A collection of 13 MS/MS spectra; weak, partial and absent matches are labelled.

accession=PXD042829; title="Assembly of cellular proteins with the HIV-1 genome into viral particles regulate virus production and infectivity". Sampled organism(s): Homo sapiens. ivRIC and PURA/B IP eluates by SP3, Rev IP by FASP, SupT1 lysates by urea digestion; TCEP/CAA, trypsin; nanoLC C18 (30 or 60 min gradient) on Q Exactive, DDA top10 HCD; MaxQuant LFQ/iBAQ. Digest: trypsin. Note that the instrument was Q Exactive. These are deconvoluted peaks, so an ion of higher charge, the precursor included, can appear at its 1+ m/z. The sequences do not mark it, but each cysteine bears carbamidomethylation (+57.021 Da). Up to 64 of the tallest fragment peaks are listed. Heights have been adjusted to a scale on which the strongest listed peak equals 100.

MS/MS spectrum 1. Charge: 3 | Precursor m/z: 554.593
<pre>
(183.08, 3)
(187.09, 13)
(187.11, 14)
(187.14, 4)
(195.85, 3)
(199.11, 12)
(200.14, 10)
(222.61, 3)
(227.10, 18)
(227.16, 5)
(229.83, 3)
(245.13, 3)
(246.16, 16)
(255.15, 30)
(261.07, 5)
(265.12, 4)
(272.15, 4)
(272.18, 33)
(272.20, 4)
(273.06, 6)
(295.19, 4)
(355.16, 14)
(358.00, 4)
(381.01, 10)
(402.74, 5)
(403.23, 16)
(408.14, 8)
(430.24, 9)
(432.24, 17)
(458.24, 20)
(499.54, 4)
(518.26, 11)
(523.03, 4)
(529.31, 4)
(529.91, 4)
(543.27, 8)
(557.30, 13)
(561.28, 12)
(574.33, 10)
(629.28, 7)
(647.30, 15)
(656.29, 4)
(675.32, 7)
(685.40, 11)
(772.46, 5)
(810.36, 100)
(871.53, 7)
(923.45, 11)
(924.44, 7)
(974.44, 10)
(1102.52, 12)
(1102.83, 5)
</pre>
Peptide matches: {"SVFPEQANNNEWAR": "99%"}
Interpreted peaks:
<pre>
(183.08, 3) = unknown
(187.09, 13) = unknown
(187.11, 14) = b2
(187.14, 4) = unknown
(195.85, 3) = unknown
(199.11, 12) = unknown
(200.14, 10) = unknown
(222.61, 3) = unknown
(227.10, 18) = unknown
(227.16, 5) = unknown
(229.83, 3) = unknown
(245.13, 3) = unknown
(246.16, 16) = y2
(255.15, 30) = unknown
(261.07, 5) = unknown
(265.12, 4) = unknown
(272.15, 4) = unknown
(272.18, 33) = unknown
(272.20, 4) = unknown
(273.06, 6) = unknown
(295.19, 4) = unknown
(355.16, 14) = unknown
(358.00, 4) = unknown
(381.01, 10) = unknown
(402.74, 5) = unknown
(403.23, 16) = unknown
(408.14, 8) = unknown
(430.24, 9) = unknown
(432.24, 17) = y3
(458.24, 20) = unknown
(499.54, 4) = unknown
(518.26, 11) = unknown
(523.03, 4) = unknown
(529.31, 4) = unknown
(529.91, 4) = unknown
(543.27, 8) = y4-H2O
(557.30, 13) = unknown
(561.28, 12) = y4
(574.33, 10) = unknown
(629.28, 7) = unknown
(647.30, 15) = unknown
(656.29, 4) = y11-NH3++
(675.32, 7) = y5
(685.40, 11) = unknown
(772.46, 5) = unknown
(810.36, 100) = unknown
(871.53, 7) = unknown
(923.45, 11) = unknown
(924.44, 7) = unknown
(974.44, 10) = y8
(1102.52, 12) = unknown
(1102.83, 5) = unknown
</pre>

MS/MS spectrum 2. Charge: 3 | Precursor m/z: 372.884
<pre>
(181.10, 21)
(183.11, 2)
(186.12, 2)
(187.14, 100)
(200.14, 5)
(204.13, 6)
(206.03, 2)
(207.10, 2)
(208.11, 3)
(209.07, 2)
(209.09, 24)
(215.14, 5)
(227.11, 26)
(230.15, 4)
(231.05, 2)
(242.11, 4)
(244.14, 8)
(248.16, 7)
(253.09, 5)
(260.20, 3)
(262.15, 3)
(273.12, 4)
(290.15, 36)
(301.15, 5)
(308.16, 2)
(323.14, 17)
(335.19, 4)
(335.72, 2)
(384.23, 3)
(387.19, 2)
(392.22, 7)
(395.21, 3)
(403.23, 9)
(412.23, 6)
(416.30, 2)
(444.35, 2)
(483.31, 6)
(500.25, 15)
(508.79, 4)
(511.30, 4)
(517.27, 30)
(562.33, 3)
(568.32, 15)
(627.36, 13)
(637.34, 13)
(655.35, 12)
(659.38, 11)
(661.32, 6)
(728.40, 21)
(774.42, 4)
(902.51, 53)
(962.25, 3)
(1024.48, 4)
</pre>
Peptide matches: {"TISRPAVGSTK": "99%"}
Interpreted peaks:
<pre>
(181.10, 21) = unknown
(183.11, 2) = unknown
(186.12, 2) = unknown
(187.14, 100) = a2
(200.14, 5) = unknown
(204.13, 6) = unknown
(206.03, 2) = unknown
(207.10, 2) = unknown
(208.11, 3) = unknown
(209.07, 2) = unknown
(209.09, 24) = unknown
(215.14, 5) = b2
(227.11, 26) = unknown
(230.15, 4) = y2-H2O
(231.05, 2) = unknown
(242.11, 4) = unknown
(244.14, 8) = unknown
(248.16, 7) = y2
(253.09, 5) = unknown
(260.20, 3) = unknown
(262.15, 3) = unknown
(273.12, 4) = unknown
(290.15, 36) = unknown
(301.15, 5) = unknown
(308.16, 2) = unknown
(323.14, 17) = unknown
(335.19, 4) = y3
(335.72, 2) = unknown
(384.23, 3) = unknown
(387.19, 2) = unknown
(392.22, 7) = y4
(395.21, 3) = unknown
(403.23, 9) = unknown
(412.23, 6) = internal SRPA
(416.30, 2) = unknown
(444.35, 2) = unknown
(483.31, 6) = unknown
(500.25, 15) = unknown
(508.79, 4) = unknown
(511.30, 4) = unknown
(517.27, 30) = unknown
(562.33, 3) = unknown
(568.32, 15) = unknown
(627.36, 13) = unknown
(637.34, 13) = unknown
(655.35, 12) = unknown
(659.38, 11) = y7
(661.32, 6) = unknown
(728.40, 21) = unknown
(774.42, 4) = unknown
(902.51, 53) = y9
(962.25, 3) = unknown
(1024.48, 4) = unknown
</pre>

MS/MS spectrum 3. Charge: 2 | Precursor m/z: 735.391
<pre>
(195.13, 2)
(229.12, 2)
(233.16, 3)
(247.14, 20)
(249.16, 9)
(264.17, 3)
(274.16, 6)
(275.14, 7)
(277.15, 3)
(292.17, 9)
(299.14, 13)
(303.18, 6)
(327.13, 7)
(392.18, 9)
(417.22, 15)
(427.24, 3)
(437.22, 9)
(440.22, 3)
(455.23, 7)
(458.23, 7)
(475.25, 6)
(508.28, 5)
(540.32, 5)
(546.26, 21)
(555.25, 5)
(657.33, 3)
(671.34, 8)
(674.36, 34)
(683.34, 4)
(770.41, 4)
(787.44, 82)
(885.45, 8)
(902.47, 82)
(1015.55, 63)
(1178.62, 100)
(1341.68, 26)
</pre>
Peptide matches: {"KYYLDLKENQR": "99%"}
Interpreted peaks:
<pre>
(195.13, 2) = unknown
(229.12, 2) = internal LD
(233.16, 3) = unknown
(247.14, 20) = unknown
(249.16, 9) = internal YL-CO
(264.17, 3) = a2
(274.16, 6) = b2-H2O
(275.14, 7) = b2-NH3
(277.15, 3) = internal YL
(292.17, 9) = b2
(299.14, 13) = internal YY-CO
(303.18, 6) = y2
(327.13, 7) = internal YY
(392.18, 9) = internal YLD
(417.22, 15) = y3
(427.24, 3) = a3
(437.22, 9) = b3-H2O
(440.22, 3) = internal YYL
(455.23, 7) = b3
(458.23, 7) = unknown
(475.25, 6) = unknown
(508.28, 5) = y8++
(540.32, 5) = unknown
(546.26, 21) = y4
(555.25, 5) = unknown
(657.33, 3) = y5-NH3
(671.34, 8) = y10++
(674.36, 34) = y5
(683.34, 4) = b5
(770.41, 4) = y6-NH3
(787.44, 82) = y6
(885.45, 8) = y7-NH3
(902.47, 82) = y7
(1015.55, 63) = y8
(1178.62, 100) = y9
(1341.68, 26) = y10
</pre>

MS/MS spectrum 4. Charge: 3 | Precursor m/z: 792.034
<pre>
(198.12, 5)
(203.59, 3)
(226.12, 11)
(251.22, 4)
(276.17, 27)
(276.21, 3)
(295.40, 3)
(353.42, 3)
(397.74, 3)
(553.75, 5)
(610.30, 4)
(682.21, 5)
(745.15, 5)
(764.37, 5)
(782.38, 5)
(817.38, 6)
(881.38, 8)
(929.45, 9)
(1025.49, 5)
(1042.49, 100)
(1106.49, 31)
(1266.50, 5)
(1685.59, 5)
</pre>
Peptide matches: {"ASLNHSTAFNPQPQSQM(+15.99)QDTR": "90%"}
Interpreted peaks:
<pre>
(198.12, 5) = unknown
(203.59, 3) = unknown
(226.12, 11) = unknown
(251.22, 4) = unknown
(276.17, 27) = y2
(276.21, 3) = unknown
(295.40, 3) = unknown
(353.42, 3) = unknown
(397.74, 3) = unknown
(553.75, 5) = y9++
(610.30, 4) = b6
(682.21, 5) = unknown
(745.15, 5) = unknown
(764.37, 5) = b8-H2O
(782.38, 5) = b8
(817.38, 6) = y7-CH4SO
(881.38, 8) = y7
(929.45, 9) = b9
(1025.49, 5) = b10-H2O
(1042.49, 100) = y9-CH4SO
(1106.49, 31) = y9
(1266.50, 5) = unknown
(1685.59, 5) = unknown
</pre>

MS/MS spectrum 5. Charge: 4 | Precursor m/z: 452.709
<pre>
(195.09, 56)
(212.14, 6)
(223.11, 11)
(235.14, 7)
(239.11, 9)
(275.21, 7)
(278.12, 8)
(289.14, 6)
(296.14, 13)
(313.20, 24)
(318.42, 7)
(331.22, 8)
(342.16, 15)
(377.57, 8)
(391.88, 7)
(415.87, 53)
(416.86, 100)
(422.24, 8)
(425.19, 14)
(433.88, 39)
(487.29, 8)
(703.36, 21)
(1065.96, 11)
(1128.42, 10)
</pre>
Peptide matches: {"FGHTFCKYSEEM(+15.99)KK": "60%"}
Interpreted peaks:
<pre>
(195.09, 56) = unknown
(212.14, 6) = unknown
(223.11, 11) = unknown
(235.14, 7) = unknown
(239.11, 9) = unknown
(275.21, 7) = y2
(278.12, 8) = unknown
(289.14, 6) = unknown
(296.14, 13) = unknown
(313.20, 24) = unknown
(318.42, 7) = unknown
(331.22, 8) = unknown
(342.16, 15) = b3
(377.57, 8) = unknown
(391.88, 7) = unknown
(415.87, 53) = unknown
(416.86, 100) = unknown
(422.24, 8) = y3
(425.19, 14) = b4-H2O
(433.88, 39) = unknown
(487.29, 8) = y4-CH4SO
(703.36, 21) = y6-CH4SO
(1065.96, 11) = unknown
(1128.42, 10) = unknown
</pre>

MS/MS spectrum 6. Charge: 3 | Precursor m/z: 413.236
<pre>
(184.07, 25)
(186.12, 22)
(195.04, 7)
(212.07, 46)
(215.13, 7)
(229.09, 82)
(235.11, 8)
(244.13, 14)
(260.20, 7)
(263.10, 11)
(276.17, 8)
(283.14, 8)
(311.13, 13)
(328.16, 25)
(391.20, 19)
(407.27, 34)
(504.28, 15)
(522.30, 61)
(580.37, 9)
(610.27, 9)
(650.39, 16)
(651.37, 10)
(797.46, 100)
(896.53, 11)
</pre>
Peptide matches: {"INNVFKDFLK": "99%"}
Interpreted peaks:
<pre>
(184.07, 25) = unknown
(186.12, 22) = unknown
(195.04, 7) = unknown
(212.07, 46) = unknown
(215.13, 7) = unknown
(229.09, 82) = internal NN
(235.11, 8) = internal DF-CO
(244.13, 14) = internal KD
(260.20, 7) = y2
(263.10, 11) = internal DF
(276.17, 8) = internal FK
(283.14, 8) = unknown
(311.13, 13) = unknown
(328.16, 25) = internal NNV
(391.20, 19) = internal FKD
(407.27, 34) = y3
(504.28, 15) = y4-H2O
(522.30, 61) = y4
(580.37, 9) = unknown
(610.27, 9) = unknown
(650.39, 16) = y5
(651.37, 10) = unknown
(797.46, 100) = y6
(896.53, 11) = y7
</pre>

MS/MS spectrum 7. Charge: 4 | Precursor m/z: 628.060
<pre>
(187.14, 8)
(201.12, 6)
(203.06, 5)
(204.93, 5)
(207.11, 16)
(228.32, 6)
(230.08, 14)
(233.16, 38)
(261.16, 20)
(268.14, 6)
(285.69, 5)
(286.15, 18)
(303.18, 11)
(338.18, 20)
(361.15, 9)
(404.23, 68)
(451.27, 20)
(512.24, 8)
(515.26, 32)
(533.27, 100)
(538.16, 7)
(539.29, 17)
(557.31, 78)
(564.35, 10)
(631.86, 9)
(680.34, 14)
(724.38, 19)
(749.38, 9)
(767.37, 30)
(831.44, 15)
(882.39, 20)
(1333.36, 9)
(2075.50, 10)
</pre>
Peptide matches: {"LFLDHDKTLQTDSIDSFETQR": "90%"}
Interpreted peaks:
<pre>
(187.14, 8) = unknown
(201.12, 6) = internal SI
(203.06, 5) = internal DS
(204.93, 5) = unknown
(207.11, 16) = unknown
(228.32, 6) = unknown
(230.08, 14) = unknown
(233.16, 38) = a2
(261.16, 20) = b2
(268.14, 6) = unknown
(285.69, 5) = unknown
(286.15, 18) = y2-NH3
(303.18, 11) = y2
(338.18, 20) = unknown
(361.15, 9) = unknown
(404.23, 68) = y3
(451.27, 20) = unknown
(512.24, 8) = unknown
(515.26, 32) = y4-H2O
(533.27, 100) = y4
(538.16, 7) = unknown
(539.29, 17) = unknown
(557.31, 78) = unknown
(564.35, 10) = unknown
(631.86, 9) = unknown
(680.34, 14) = y5
(724.38, 19) = unknown
(749.38, 9) = unknown
(767.37, 30) = y6
(831.44, 15) = unknown
(882.39, 20) = y7
(1333.36, 9) = unknown
(2075.50, 10) = unknown
</pre>

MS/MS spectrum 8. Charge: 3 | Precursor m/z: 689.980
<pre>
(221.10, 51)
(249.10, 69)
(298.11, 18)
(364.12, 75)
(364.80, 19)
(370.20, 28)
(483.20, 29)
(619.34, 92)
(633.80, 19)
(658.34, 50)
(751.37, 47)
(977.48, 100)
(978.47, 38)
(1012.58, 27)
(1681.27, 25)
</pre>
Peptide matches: {"(-17.03)-QHDFFKSAM(+15.99)PEGYVQER": "90%"}
Interpreted peaks:
<pre>
(221.10, 51) = a2
(249.10, 69) = b2
(298.11, 18) = unknown
(364.12, 75) = b3
(364.80, 19) = unknown
(370.20, 28) = unknown
(483.20, 29) = unknown
(619.34, 92) = unknown
(633.80, 19) = unknown
(658.34, 50) = unknown
(751.37, 47) = y6
(977.48, 100) = y8
(978.47, 38) = unknown
(1012.58, 27) = unknown
(1681.27, 25) = unknown
</pre>

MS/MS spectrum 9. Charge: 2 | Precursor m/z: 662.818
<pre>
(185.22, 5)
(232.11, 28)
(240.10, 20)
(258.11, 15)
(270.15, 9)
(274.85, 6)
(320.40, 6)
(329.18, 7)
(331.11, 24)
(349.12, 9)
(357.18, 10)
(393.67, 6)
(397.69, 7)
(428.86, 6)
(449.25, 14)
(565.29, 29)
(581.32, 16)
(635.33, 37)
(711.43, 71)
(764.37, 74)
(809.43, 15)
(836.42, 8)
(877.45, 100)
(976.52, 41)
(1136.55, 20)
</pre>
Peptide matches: {"STCVLEAFGNAR": "90%"}
Interpreted peaks:
<pre>
(185.22, 5) = unknown
(232.11, 28) = unknown
(240.10, 20) = unknown
(258.11, 15) = unknown
(270.15, 9) = unknown
(274.85, 6) = unknown
(320.40, 6) = unknown
(329.18, 7) = unknown
(331.11, 24) = b3-H2O
(349.12, 9) = b3
(357.18, 10) = unknown
(393.67, 6) = unknown
(397.69, 7) = unknown
(428.86, 6) = unknown
(449.25, 14) = unknown
(565.29, 29) = unknown
(581.32, 16) = unknown
(635.33, 37) = y6
(711.43, 71) = unknown
(764.37, 74) = y7
(809.43, 15) = unknown
(836.42, 8) = unknown
(877.45, 100) = y8
(976.52, 41) = y9
(1136.55, 20) = y10
</pre>

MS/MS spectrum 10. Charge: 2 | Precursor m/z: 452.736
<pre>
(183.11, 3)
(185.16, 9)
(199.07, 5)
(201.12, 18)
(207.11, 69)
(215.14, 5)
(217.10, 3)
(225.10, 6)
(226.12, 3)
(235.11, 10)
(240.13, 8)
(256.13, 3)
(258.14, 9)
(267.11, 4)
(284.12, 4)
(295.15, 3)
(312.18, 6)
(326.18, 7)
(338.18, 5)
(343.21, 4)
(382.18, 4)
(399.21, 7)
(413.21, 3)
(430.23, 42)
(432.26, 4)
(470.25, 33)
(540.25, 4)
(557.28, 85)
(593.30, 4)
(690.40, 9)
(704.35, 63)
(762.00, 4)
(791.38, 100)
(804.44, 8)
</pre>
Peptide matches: {"ISFSASHR": "99%"}
Interpreted peaks:
<pre>
(183.11, 3) = b2-H2O
(185.16, 9) = unknown
(199.07, 5) = unknown
(201.12, 18) = b2
(207.11, 69) = internal SF-CO
(215.14, 5) = unknown
(217.10, 3) = internal SF-H2O
(225.10, 6) = internal SH
(226.12, 3) = unknown
(235.11, 10) = internal SF
(240.13, 8) = unknown
(256.13, 3) = unknown
(258.14, 9) = unknown
(267.11, 4) = unknown
(284.12, 4) = unknown
(295.15, 3) = y2-NH3
(312.18, 6) = y2
(326.18, 7) = unknown
(338.18, 5) = unknown
(343.21, 4) = unknown
(382.18, 4) = y3-NH3
(399.21, 7) = y3
(413.21, 3) = unknown
(430.23, 42) = unknown
(432.26, 4) = unknown
(470.25, 33) = y4
(540.25, 4) = y5-NH3
(557.28, 85) = y5
(593.30, 4) = b6
(690.40, 9) = unknown
(704.35, 63) = y6
(762.00, 4) = unknown
(791.38, 100) = y7
(804.44, 8) = unknown
</pre>

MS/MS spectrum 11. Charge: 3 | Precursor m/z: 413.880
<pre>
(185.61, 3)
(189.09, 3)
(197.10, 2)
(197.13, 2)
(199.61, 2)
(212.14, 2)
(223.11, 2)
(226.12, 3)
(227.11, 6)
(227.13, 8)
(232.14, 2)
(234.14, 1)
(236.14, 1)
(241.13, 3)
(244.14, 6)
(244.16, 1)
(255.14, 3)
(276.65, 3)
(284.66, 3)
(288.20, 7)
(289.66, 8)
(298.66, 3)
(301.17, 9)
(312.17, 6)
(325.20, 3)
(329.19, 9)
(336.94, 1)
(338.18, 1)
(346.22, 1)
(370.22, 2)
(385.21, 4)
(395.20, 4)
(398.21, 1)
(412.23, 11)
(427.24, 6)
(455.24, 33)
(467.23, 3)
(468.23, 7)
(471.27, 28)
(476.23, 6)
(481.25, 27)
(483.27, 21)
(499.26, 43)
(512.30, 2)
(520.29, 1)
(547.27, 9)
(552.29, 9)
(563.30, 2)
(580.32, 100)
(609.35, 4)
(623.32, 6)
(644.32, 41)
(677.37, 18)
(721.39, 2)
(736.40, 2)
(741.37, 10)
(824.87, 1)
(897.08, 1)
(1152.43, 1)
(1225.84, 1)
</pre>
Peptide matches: {"SRGPTPPAM(+15.99)GPR": "99%"}
Interpreted peaks:
<pre>
(185.61, 3) = unknown
(189.09, 3) = unknown
(197.10, 2) = unknown
(197.13, 2) = unknown
(199.61, 2) = b4++
(212.14, 2) = unknown
(223.11, 2) = unknown
(226.12, 3) = unknown
(227.11, 6) = b2-NH3
(227.13, 8) = unknown
(232.14, 2) = unknown
(234.14, 1) = unknown
(236.14, 1) = unknown
(241.13, 3) = b5-H2O++
(244.14, 6) = b2
(244.16, 1) = unknown
(255.14, 3) = y2-NH3
(276.65, 3) = unknown
(284.66, 3) = unknown
(288.20, 7) = unknown
(289.66, 8) = b6-H2O++
(298.66, 3) = b6++
(301.17, 9) = b3
(312.17, 6) = y3-NH3
(325.20, 3) = unknown
(329.19, 9) = y3
(336.94, 1) = unknown
(338.18, 1) = b7-H2O++
(346.22, 1) = unknown
(370.22, 2) = a4
(385.21, 4) = unknown
(395.20, 4) = unknown
(398.21, 1) = b4
(412.23, 11) = y4-CH4SO
(427.24, 6) = unknown
(455.24, 33) = unknown
(467.23, 3) = unknown
(468.23, 7) = unknown
(471.27, 28) = a5
(476.23, 6) = y4
(481.25, 27) = b5-H2O
(483.27, 21) = y5-CH4SO
(499.26, 43) = b5
(512.30, 2) = unknown
(520.29, 1) = unknown
(547.27, 9) = y5
(552.29, 9) = unknown
(563.30, 2) = unknown
(580.32, 100) = y6-CH4SO
(609.35, 4) = unknown
(623.32, 6) = unknown
(644.32, 41) = y6
(677.37, 18) = y7-CH4SO
(721.39, 2) = unknown
(736.40, 2) = unknown
(741.37, 10) = y7
(824.87, 1) = unknown
(897.08, 1) = unknown
(1152.43, 1) = unknown
(1225.84, 1) = unknown
</pre>

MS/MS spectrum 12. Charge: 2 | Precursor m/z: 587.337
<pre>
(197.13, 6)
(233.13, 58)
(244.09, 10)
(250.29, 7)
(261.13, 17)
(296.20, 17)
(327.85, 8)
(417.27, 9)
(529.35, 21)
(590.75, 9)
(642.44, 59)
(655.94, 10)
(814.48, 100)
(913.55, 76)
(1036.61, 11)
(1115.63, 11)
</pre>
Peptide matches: {"M(+15.99)LVGDIIQIR": "90%"}
Interpreted peaks:
<pre>
(197.13, 6) = b2-CH4SO
(233.13, 58) = a2
(244.09, 10) = unknown
(250.29, 7) = unknown
(261.13, 17) = b2
(296.20, 17) = b3-CH4SO
(327.85, 8) = unknown
(417.27, 9) = unknown
(529.35, 21) = y4
(590.75, 9) = unknown
(642.44, 59) = y5
(655.94, 10) = unknown
(814.48, 100) = y7
(913.55, 76) = y8
(1036.61, 11) = unknown
(1115.63, 11) = unknown
</pre>

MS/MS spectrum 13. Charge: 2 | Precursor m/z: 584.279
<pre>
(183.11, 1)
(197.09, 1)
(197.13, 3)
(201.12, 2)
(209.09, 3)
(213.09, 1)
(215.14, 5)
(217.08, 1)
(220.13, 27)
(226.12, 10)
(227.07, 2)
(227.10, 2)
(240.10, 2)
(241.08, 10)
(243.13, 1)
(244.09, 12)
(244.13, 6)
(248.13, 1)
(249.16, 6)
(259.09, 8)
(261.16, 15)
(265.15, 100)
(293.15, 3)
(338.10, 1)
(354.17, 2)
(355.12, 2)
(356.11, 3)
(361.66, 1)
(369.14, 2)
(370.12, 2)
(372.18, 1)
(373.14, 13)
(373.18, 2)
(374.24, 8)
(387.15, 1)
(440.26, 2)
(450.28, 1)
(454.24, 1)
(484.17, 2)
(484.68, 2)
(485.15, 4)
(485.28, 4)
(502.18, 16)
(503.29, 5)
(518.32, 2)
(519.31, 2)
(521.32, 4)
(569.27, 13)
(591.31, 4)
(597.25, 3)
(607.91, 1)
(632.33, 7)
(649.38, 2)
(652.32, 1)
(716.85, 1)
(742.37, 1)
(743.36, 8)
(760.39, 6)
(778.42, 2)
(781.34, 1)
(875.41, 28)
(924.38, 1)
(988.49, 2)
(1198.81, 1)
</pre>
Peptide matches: {"EEMM(+15.99)RTLNK": "85%"}
Interpreted peaks:
<pre>
(183.11, 1) = unknown
(197.09, 1) = unknown
(197.13, 3) = unknown
(201.12, 2) = unknown
(209.09, 3) = unknown
(213.09, 1) = unknown
(215.14, 5) = unknown
(217.08, 1) = unknown
(220.13, 27) = unknown
(226.12, 10) = unknown
(227.07, 2) = unknown
(227.10, 2) = unknown
(240.10, 2) = unknown
(241.08, 10) = b2-H2O
(243.13, 1) = unknown
(244.09, 12) = unknown
(244.13, 6) = y2-NH3
(248.13, 1) = unknown
(249.16, 6) = unknown
(259.09, 8) = b2
(261.16, 15) = y2
(265.15, 100) = unknown
(293.15, 3) = unknown
(338.10, 1) = unknown
(354.17, 2) = unknown
(355.12, 2) = unknown
(356.11, 3) = unknown
(361.66, 1) = unknown
(369.14, 2) = unknown
(370.12, 2) = unknown
(372.18, 1) = unknown
(373.14, 13) = unknown
(373.18, 2) = unknown
(374.24, 8) = y3
(387.15, 1) = unknown
(440.26, 2) = unknown
(450.28, 1) = unknown
(454.24, 1) = unknown
(484.17, 2) = unknown
(484.68, 2) = unknown
(485.15, 4) = unknown
(485.28, 4) = unknown
(502.18, 16) = unknown
(503.29, 5) = unknown
(518.32, 2) = unknown
(519.31, 2) = unknown
(521.32, 4) = unknown
(569.27, 13) = unknown
(591.31, 4) = unknown
(597.25, 3) = unknown
(607.91, 1) = unknown
(632.33, 7) = unknown
(649.38, 2) = unknown
(652.32, 1) = unknown
(716.85, 1) = unknown
(742.37, 1) = unknown
(743.36, 8) = unknown
(760.39, 6) = unknown
(778.42, 2) = y6
(781.34, 1) = unknown
(875.41, 28) = unknown
(924.38, 1) = unknown
(988.49, 2) = unknown
(1198.81, 1) = unknown
</pre>